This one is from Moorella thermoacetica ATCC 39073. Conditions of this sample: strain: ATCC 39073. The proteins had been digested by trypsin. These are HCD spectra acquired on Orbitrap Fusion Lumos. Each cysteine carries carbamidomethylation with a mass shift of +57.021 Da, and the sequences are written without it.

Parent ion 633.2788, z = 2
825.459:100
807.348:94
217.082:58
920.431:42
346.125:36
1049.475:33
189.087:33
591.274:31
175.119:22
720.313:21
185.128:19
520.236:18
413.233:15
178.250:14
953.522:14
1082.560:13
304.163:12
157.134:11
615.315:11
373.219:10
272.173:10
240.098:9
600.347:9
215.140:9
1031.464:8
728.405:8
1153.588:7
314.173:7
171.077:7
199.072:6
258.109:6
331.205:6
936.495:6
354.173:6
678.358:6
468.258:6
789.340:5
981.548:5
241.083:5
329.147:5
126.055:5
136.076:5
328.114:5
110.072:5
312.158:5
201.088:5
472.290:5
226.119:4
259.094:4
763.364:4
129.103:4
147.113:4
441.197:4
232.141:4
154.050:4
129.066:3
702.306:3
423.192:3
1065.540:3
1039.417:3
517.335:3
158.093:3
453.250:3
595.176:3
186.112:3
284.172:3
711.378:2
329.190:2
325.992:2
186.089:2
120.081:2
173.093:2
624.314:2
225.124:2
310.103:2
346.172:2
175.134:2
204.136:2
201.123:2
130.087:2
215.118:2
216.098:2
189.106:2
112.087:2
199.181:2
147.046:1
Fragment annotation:
imm. R-NH3 112.09
y1-NH3 158.09
EA-CO internal 173.09
y1 175.12
a2 189.09
b2-H2O 199.07
EA internal 201.09
LS internal 201.12
b2 217.08
EE-H2O internal 241.08
EE internal 259.09
y2 304.16
b3-H2O 328.11
b3 346.13
b4-H2O 441.20
y4 520.24
y5 591.27
y6-H2O 702.31
y6 720.31
y7-H2O 789.34
y7 807.35
y8 920.43
y9-H2O 1031.46
y9 1049.48
Peptide: SEELSEASEER
Conf.: 99%
Molecular formula: C49H80N14O25
Monoisotopic mass: 1264.5419 Da
Precursor error: +0.9 ppm
Bonds covered: 8 of 10
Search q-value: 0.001
Measured neutral mass: 1264.543 Da
Peptide ends: one end was not made by the enzyme
Residues whose order the peaks leave open: S1-E2, S8-E9